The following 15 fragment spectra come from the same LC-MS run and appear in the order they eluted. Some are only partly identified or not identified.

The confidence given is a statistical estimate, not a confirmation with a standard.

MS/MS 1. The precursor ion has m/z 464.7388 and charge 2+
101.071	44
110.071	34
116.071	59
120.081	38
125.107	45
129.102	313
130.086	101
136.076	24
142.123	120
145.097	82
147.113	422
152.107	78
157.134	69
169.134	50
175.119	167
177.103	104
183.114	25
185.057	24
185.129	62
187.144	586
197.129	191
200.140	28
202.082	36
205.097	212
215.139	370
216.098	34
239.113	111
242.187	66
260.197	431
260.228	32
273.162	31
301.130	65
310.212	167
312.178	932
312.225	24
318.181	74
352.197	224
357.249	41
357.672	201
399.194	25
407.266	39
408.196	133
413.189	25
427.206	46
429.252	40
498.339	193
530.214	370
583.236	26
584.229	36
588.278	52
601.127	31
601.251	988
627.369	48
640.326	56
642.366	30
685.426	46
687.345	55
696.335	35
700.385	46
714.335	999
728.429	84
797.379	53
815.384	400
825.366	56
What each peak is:
m/z 110.07: imm H
m/z 157.13: int(LA-CO)
m/z 175.12: y1
m/z 185.13: int(LA)
m/z 187.14: a2
m/z 197.13: b2-H2O
m/z 215.14: b2
m/z 301.13: y5++
m/z 310.21: b3-H2O
m/z 312.18: y2
m/z 357.67: y6++
m/z 399.19: y7-H2O++
m/z 408.20: y7++
m/z 427.21: y3
m/z 530.21: y4
m/z 583.24: y5-H2O
m/z 584.23: y5-NH3
m/z 601.25: y5
m/z 714.34: y6
m/z 797.38: y7-H2O
m/z 815.38: y7
Sequence: LTLACDHR - highly likely, 90%

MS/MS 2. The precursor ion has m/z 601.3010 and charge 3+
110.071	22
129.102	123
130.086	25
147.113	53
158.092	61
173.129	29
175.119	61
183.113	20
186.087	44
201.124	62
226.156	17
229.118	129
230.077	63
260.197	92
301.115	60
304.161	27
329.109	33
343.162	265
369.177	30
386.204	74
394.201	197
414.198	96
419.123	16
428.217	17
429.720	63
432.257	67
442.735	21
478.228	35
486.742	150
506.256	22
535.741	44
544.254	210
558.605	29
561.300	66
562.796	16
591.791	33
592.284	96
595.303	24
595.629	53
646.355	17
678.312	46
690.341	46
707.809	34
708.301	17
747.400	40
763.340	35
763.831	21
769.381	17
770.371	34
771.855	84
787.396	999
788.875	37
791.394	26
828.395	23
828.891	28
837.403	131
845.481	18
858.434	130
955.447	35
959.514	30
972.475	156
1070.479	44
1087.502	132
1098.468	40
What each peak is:
m/z 110.07: imm H
m/z 129.10: y1-H2O
m/z 130.09: y1-NH3
m/z 147.11: y1
m/z 226.16: b2
m/z 260.20: y2
m/z 428.22: b4
m/z 506.26: b9++
m/z 558.61: y14+++
m/z 562.80: b10++
m/z 595.30: prec-H2O+++
m/z 595.63: prec-NH3+++
m/z 678.31: y5
m/z 763.34: b13-NH3++
m/z 771.86: b13++
m/z 788.88: y13++
m/z 791.39: y6
m/z 828.40: b14++
m/z 828.89: y14-NH3++
m/z 837.40: y14++
Sequence: KPSDKGFNHIC[+71.0371]EDLK - more likely than not, 80%; something else - less likely, 20%

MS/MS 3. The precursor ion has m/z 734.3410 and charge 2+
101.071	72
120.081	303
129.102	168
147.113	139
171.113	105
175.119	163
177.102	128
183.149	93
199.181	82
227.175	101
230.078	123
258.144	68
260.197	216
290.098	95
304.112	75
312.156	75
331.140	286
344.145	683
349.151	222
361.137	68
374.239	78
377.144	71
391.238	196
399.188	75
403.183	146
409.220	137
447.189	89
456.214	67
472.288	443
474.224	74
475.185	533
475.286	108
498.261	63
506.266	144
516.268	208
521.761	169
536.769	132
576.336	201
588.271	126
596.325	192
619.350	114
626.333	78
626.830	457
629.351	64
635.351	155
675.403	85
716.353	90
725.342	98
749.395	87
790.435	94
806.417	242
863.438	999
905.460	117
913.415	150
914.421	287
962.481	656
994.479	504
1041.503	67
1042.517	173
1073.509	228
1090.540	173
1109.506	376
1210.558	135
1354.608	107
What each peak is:
m/z 101.07: imm Q
m/z 120.08: imm F
m/z 129.10: y1-H2O
m/z 147.11: y1
m/z 230.08: b3
m/z 260.20: y2
m/z 349.15: a4
m/z 374.24: y3
m/z 377.14: b4
m/z 475.29: y4
m/z 536.77: y10-H2O++
m/z 576.34: y5
m/z 675.40: y6
m/z 790.44: y7
m/z 905.46: y8
m/z 962.48: y9
m/z 1073.51: y10-NH3
m/z 1090.54: y10
Sequence: GDGFQGDDVTTNIK selected as M+1 - highly likely, 90%

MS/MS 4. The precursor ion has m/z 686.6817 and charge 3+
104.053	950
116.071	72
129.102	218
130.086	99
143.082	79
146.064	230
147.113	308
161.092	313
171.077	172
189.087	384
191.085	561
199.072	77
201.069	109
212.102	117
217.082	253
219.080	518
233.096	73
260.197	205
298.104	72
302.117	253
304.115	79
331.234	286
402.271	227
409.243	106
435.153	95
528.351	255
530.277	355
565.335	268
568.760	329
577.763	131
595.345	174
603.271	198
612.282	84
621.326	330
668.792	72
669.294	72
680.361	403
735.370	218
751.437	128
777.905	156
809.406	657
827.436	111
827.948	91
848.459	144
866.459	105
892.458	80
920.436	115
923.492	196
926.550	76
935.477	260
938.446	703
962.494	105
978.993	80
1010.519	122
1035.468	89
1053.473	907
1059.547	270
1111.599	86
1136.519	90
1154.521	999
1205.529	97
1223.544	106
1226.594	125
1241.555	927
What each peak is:
m/z 129.10: y1-H2O
m/z 130.09: y1-NH3
m/z 147.11: y1
m/z 161.09: a2
m/z 171.08: b2-H2O
m/z 189.09: b2
m/z 409.24: y3
m/z 595.35: y5
m/z 751.44: y7
m/z 777.91: y15++
m/z 827.44: y16++
m/z 848.46: y8-H2O
m/z 866.46: y8
m/z 923.49: y9
m/z 935.48: y18++
m/z 978.99: y19++
m/z 1010.52: y10
m/z 1226.59: y12
Sequence: TSSEVTKVDTSGN[+0.9840]GVSVYVK - almost certain, 98%

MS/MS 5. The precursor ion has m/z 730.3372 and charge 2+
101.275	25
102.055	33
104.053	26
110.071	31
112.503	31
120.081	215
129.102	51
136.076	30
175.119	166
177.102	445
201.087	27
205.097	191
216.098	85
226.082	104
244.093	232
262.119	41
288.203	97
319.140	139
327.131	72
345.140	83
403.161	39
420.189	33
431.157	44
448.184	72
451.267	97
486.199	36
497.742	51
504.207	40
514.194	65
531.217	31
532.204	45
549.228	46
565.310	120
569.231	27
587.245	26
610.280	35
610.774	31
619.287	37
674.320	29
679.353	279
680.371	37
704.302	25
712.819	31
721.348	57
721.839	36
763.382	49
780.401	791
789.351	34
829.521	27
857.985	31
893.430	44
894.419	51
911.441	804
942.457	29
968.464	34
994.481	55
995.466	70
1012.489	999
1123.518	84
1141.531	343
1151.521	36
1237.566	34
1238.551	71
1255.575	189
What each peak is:
m/z 102.06: imm E
m/z 104.05: imm M
m/z 120.08: imm F
m/z 136.08: imm Y
m/z 175.12: y1
m/z 177.10: a2
m/z 205.10: b2
m/z 216.10: int(TN)
m/z 226.08: int(NE-H2O)
m/z 244.09: int(NE)
m/z 262.12: int(FN)
m/z 288.20: y2
m/z 319.14: b3
m/z 327.13: int(NET-H2O)
m/z 345.14: int(NET)
m/z 420.19: a4
m/z 431.16: b4-NH3
m/z 448.18: b4
m/z 451.27: y3
m/z 497.74: y8-H2O++
m/z 531.22: b5-H2O
m/z 532.20: b5-NH3
m/z 549.23: b5
m/z 565.31: y4
m/z 619.29: y10-H2O++
m/z 679.35: y5
m/z 763.38: y6-NH3
m/z 780.40: y6
m/z 893.43: y7-H2O
m/z 894.42: y7-NH3
m/z 911.44: y7
m/z 994.48: y8-H2O
m/z 995.47: y8-NH3
m/z 1012.49: y8
m/z 1123.52: y9-H2O
m/z 1141.53: y9
m/z 1237.57: y10-H2O
m/z 1238.55: y10-NH3
m/z 1255.58: y10
Sequence: GFNETMTNNYLR - almost certain, 99%

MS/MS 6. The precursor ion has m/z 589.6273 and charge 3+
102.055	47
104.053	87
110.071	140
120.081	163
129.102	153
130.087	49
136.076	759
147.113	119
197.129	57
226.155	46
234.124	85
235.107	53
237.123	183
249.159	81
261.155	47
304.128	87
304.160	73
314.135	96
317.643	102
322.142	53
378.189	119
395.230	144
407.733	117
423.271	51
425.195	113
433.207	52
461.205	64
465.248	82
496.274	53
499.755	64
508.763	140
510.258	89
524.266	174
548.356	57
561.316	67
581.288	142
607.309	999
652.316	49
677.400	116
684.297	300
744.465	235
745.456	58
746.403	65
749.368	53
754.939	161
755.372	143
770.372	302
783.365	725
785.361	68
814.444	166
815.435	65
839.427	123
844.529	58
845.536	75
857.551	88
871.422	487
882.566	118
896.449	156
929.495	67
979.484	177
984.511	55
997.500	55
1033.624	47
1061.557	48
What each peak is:
m/z 104.05: imm M
m/z 110.07: imm H
m/z 120.08: imm F
m/z 129.10: y1-H2O
m/z 130.09: y1-NH3
m/z 136.08: imm Y
m/z 147.11: y1
m/z 304.16: y5++
m/z 314.14: int(PDT)
m/z 395.23: y3
m/z 425.20: b4
m/z 461.21: int(PDTF)
m/z 496.27: a5
m/z 510.26: y4
m/z 524.27: b5
m/z 581.29: b6
m/z 607.31: y5
m/z 684.30: b7
m/z 755.37: a8
m/z 770.37: y6
m/z 783.37: b8
m/z 871.42: y7
m/z 896.45: b9
m/z 979.48: b10-H2O
m/z 984.51: y8
m/z 997.50: b10
Sequence: MGVHVGCVITYPDTFK - highly likely, 90%

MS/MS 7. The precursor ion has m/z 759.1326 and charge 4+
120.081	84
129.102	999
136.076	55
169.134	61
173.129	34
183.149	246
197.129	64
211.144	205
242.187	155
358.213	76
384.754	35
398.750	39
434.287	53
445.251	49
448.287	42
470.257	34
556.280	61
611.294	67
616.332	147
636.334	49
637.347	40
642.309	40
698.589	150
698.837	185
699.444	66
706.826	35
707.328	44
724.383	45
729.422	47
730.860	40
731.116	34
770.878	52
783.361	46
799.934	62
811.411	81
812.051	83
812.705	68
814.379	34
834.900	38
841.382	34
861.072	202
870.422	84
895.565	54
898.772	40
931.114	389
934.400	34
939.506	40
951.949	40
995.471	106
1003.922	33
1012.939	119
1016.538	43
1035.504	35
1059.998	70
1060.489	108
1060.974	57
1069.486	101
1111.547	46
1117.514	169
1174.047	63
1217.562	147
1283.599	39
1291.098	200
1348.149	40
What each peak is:
m/z 120.08: imm F
m/z 129.10: y1-H2O
m/z 136.08: imm Y
m/z 242.19: b2
m/z 398.75: b7++
m/z 448.29: b8++
m/z 636.33: y6
m/z 698.59: y25++++
m/z 698.84: y25++++ 13C
m/z 699.44: b6
m/z 783.36: y14++
m/z 895.57: b8
m/z 931.11: y25+++
m/z 1003.92: y18-H2O++
m/z 1012.94: y18++
m/z 1035.50: y10
m/z 1060.49: y19-H2O++
m/z 1060.97: y19-NH3++
m/z 1069.49: y19++
Sequence: KLKETVPVIGTWDDHDYGLNDGGVEFK selected as M+1 - highly likely, 90%

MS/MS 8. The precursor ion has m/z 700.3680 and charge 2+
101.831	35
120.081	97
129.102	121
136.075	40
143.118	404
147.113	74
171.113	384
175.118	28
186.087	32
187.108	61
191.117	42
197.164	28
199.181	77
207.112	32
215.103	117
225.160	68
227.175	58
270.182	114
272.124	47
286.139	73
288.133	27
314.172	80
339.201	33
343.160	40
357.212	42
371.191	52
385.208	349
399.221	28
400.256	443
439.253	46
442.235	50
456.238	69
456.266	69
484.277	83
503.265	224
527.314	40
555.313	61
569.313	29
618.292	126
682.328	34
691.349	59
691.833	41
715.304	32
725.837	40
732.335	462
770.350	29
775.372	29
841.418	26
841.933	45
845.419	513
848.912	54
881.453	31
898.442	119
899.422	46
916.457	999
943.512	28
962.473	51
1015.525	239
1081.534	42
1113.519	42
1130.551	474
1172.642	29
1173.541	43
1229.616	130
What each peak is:
m/z 129.10: y1-H2O
m/z 143.12: a2
m/z 147.11: y1
m/z 171.11: b2
m/z 187.11: int(VD-CO)
m/z 215.10: int(VD)
m/z 270.18: b3
m/z 286.14: int(DVA)
m/z 314.17: int(VDV)
m/z 343.16: int(LND)
m/z 357.21: a4
m/z 385.21: b4
m/z 399.22: int(DVAL)
m/z 400.26: y4
m/z 484.28: b5
m/z 503.27: y5
m/z 555.31: b6
m/z 618.29: y6
m/z 715.30: y7-NH3
m/z 732.34: y7
m/z 845.42: y8
m/z 898.44: y9-H2O
m/z 899.42: y9-NH3
m/z 916.46: y9
m/z 1015.53: y10
m/z 1113.52: y11-NH3
m/z 1130.55: y11
m/z 1229.62: y12
Sequence: GIVDVALNDCPGVK - highly likely, 90%

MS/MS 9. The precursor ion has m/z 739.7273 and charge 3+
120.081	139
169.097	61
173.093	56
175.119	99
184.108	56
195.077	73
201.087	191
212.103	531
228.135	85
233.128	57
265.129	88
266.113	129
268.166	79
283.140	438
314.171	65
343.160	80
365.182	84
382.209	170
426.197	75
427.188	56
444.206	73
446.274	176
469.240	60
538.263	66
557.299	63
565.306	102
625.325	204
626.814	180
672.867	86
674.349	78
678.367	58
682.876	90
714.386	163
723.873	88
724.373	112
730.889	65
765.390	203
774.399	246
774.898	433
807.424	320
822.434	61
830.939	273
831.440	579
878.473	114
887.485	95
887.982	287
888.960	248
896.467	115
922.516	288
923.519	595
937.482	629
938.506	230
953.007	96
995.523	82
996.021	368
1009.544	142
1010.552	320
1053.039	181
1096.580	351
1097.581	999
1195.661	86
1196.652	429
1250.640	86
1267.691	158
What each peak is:
m/z 175.12: y1
m/z 228.14: b2
m/z 343.16: b3
m/z 426.20: b4-H2O
m/z 427.19: b4-NH3
m/z 444.21: b4
m/z 446.27: y4
m/z 557.30: b5
m/z 723.87: y13++
m/z 724.37: y13++ 13C
m/z 765.39: y14-H2O++
m/z 774.40: y14++
m/z 774.90: y14++ 13C
m/z 822.43: y15-NH3++
m/z 830.94: y15++
m/z 878.47: y16-H2O++
m/z 887.49: y16++
m/z 995.52: y18++
Sequence: INDTLLTCPTSDRILDGITR - highly likely, 90%

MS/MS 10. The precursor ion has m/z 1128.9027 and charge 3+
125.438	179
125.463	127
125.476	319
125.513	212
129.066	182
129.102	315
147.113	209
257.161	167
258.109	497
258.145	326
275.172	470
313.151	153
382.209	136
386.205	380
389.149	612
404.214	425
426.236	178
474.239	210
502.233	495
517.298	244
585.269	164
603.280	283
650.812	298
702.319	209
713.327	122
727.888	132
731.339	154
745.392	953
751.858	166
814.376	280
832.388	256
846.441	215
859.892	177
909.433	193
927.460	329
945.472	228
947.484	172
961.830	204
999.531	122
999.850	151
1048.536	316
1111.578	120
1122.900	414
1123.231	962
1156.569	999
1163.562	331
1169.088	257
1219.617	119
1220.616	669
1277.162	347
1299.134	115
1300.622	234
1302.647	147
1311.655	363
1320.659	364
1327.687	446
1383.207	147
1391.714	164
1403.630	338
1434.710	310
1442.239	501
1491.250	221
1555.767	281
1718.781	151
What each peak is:
m/z 129.07: b2
m/z 129.10: y1-H2O
m/z 147.11: y1
m/z 257.16: y2-H2O
m/z 258.11: b3
m/z 258.15: y2-NH3
m/z 275.17: y2
m/z 382.21: int(PNVA)
m/z 386.21: y3-H2O
m/z 389.15: b4
m/z 404.21: y3
m/z 474.24: a5
m/z 502.23: b5
m/z 517.30: y4
m/z 585.27: b6-H2O
m/z 603.28: b6
m/z 650.81: y11++
m/z 702.32: y12++
m/z 713.33: b7-H2O
m/z 727.89: b14++
m/z 731.34: b7
m/z 745.39: y6
m/z 751.86: y13++
m/z 814.38: b8-H2O
m/z 832.39: b8
m/z 846.44: y7
m/z 859.89: y15++
m/z 909.43: y16++
m/z 927.46: b9-H2O
m/z 945.47: b9
m/z 947.48: y8
m/z 1048.54: y9
m/z 1111.58: b21++
m/z 1122.90: prec-H2O+++
m/z 1123.23: prec-NH3+++
m/z 1156.57: y21++
m/z 1163.56: y10
m/z 1169.09: b22++
m/z 1219.62: b23++
m/z 1220.62: y22++
m/z 1277.16: y23++
m/z 1300.62: y11
m/z 1311.66: b25-H2O++
m/z 1320.66: b25++
m/z 1327.69: y24++
m/z 1383.21: y25-NH3++
m/z 1391.71: y25++
m/z 1403.63: y12
m/z 1434.71: b27++
m/z 1442.24: y26++
m/z 1491.25: b28++
m/z 1555.77: b29++
m/z 1718.78: y15
Sequence: GAEMITQTIKPNVAIVTDVCHDTTTPMIEQK - highly likely, 90%

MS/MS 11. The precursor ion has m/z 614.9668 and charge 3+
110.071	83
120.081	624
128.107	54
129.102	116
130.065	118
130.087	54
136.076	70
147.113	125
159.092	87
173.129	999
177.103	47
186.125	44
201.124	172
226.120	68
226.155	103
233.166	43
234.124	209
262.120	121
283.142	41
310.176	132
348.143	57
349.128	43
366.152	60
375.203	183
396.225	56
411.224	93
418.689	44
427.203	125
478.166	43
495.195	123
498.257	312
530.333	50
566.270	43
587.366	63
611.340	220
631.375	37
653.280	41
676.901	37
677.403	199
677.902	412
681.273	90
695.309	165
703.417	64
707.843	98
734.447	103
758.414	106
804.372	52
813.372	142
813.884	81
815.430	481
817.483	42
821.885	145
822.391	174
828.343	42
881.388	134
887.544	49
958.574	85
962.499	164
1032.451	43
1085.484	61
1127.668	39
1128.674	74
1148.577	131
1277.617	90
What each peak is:
m/z 110.07: imm H
m/z 120.08: imm F
m/z 129.10: y1-H2O
m/z 130.09: y1-NH3
m/z 136.08: imm Y
m/z 147.11: y1
m/z 159.09: imm W
m/z 173.13: a2
m/z 201.12: b2
m/z 310.18: y2
m/z 366.15: int(NNH)
m/z 411.22: y3
m/z 495.20: int(NNHE)
m/z 498.26: y4
m/z 566.27: b5
m/z 611.34: y5
m/z 695.31: b6
m/z 707.84: y11++
m/z 758.41: y6
m/z 813.37: y13-NH3++
m/z 815.43: y7
m/z 821.89: y13++
m/z 822.39: y13++ 13C
m/z 881.39: b7
m/z 962.50: y8
m/z 1085.48: b9
m/z 1148.58: y9
m/z 1277.62: y10
Sequence: SINNHEWFGFLSTYK - almost certain, 99%

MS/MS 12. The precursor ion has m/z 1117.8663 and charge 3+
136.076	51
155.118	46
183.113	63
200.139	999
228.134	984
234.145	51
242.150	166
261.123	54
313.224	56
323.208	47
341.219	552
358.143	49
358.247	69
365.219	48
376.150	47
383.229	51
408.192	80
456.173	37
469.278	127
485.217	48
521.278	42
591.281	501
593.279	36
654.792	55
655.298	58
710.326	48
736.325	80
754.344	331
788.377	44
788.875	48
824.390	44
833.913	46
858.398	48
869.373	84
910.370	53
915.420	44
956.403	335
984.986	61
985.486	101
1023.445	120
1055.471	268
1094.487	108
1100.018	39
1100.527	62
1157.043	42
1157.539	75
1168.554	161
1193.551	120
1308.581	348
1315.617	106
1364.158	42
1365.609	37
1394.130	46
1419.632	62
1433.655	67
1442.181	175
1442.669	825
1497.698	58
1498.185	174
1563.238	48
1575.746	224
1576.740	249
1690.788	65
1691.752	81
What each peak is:
m/z 136.08: imm Y
m/z 200.14: a2
m/z 228.13: b2
m/z 234.15: y2
m/z 242.15: int(LQ)
m/z 261.12: int(PY)
m/z 313.22: a3
m/z 323.21: b3-H2O
m/z 341.22: b3
m/z 358.14: int(PME)
m/z 376.15: int(DPY)
m/z 408.19: int(PYF)
m/z 469.28: b4
m/z 485.22: int(PGC[+71.0371]GV)
m/z 521.28: int(PYFI)
m/z 591.28: y5
m/z 754.34: y6
m/z 788.38: y13++
m/z 788.88: y13++ 13C
m/z 869.37: y7
m/z 956.40: y8
m/z 1055.47: y9
m/z 1168.55: y10
m/z 1315.62: y11
m/z 1433.66: y26-NH3++
m/z 1575.75: y13
m/z 1576.74: y13 13C
Sequence: NILQPGC[+71.0371]GVGGHC[+71.0371]IAVDPYFIVSDYPMESK - highly likely, 90%

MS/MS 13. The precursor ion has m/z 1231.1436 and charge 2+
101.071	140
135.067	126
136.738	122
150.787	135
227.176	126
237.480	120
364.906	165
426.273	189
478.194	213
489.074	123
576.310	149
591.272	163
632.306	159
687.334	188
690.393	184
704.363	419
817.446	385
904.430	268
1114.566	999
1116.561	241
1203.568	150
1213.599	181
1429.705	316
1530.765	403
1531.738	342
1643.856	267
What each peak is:
m/z 101.07: imm Q
m/z 227.18: b2
m/z 426.27: b4
m/z 478.19: int(QAYD)
m/z 687.33: b6-NH3
m/z 704.36: b6
m/z 817.45: b7
m/z 904.43: y8
m/z 1114.57: y10
m/z 1429.71: y13
m/z 1530.77: y14
m/z 1643.86: y15
Sequence: LLQAYDILTSIDPINASNYAHK selected as M+1 - highly likely, 90%

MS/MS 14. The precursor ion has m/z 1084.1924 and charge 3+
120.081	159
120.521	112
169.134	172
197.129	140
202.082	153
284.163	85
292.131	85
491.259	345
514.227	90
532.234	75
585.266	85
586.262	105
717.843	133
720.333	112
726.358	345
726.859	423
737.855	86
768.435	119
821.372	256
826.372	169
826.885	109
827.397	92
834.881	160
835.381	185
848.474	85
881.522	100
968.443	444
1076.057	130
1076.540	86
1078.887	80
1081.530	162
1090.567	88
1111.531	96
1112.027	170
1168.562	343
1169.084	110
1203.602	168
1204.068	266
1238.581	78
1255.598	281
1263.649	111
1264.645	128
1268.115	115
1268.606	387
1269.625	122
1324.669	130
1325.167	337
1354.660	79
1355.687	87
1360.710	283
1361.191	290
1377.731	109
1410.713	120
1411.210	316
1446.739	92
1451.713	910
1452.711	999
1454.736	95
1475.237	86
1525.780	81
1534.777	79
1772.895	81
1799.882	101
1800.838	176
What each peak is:
m/z 120.08: imm F
m/z 169.13: int(PV-CO)
m/z 197.13: int(PV)
m/z 202.08: b2
m/z 284.16: int(PVS)
m/z 491.26: y5
m/z 514.23: b6-H2O
m/z 532.23: b6
m/z 585.27: b7-H2O
m/z 717.84: y14-NH3++
m/z 720.33: y7
m/z 726.36: y14++
m/z 726.86: y14++ 13C
m/z 821.37: y8
m/z 827.40: b9-H2O
m/z 968.44: y9
m/z 1081.53: y10
m/z 1111.53: y21++
m/z 1112.03: y21++ 13C
m/z 1168.56: y11
m/z 1203.60: y23++
m/z 1238.58: y12-NH3
m/z 1255.60: y12
m/z 1268.12: y24++
m/z 1324.67: y25++
m/z 1325.17: y25++ 13C
m/z 1354.66: y13
m/z 1410.71: y27++
m/z 1411.21: y27++ 13C
m/z 1451.71: y14
m/z 1452.71: y14 13C
Sequence: SNTGATALEALNGTEFSIPVSSLFTNDGTGTR with a sodium ion in place of a proton (+21.982 Da); the site is not settled - highly likely, 90%

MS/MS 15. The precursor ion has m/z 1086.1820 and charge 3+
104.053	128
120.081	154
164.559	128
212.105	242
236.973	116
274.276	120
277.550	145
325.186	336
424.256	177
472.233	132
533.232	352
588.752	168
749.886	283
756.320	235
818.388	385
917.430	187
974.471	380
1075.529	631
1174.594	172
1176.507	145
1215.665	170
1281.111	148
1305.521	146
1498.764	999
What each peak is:
m/z 104.05: imm M
m/z 120.08: imm F
m/z 212.11: int(PN)
m/z 325.19: int(PNL)
m/z 424.26: int(VPNL)
m/z 533.23: y5
m/z 749.89: y14++
m/z 818.39: y7
m/z 917.43: y8
m/z 974.47: y9
m/z 1075.53: y10
m/z 1174.59: y11
m/z 1176.51: b11
m/z 1498.76: y14
Sequence: TGTTQNQSDGWFMGM[+15.9949]VPNLVTGVWVGGEDR selected as M+1 - about even, 50%; TGTTQNQSDGWFM[+15.9949]GMVPNLVTGVWVGGEDR selected as M+1 - about even, 40%; something else - less likely, 10%
Localization is not certain.

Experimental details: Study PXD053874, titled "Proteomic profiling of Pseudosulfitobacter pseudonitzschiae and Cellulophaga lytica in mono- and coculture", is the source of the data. Organisms in this study: Cellulophaga lytica and Pseudosulfitobacter pseudonitzschiae. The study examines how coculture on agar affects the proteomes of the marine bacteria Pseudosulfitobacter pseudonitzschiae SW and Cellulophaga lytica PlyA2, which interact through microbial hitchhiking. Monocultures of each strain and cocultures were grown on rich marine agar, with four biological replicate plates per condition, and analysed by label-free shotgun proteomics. The sample: material: cells from agar colonies; medium: RMAR agar (1.2% agar). Proteins were proteolysed with trypsin. For these measurements the instrument was Orbitrap Exploris 480 and fragmentation was done by HCD.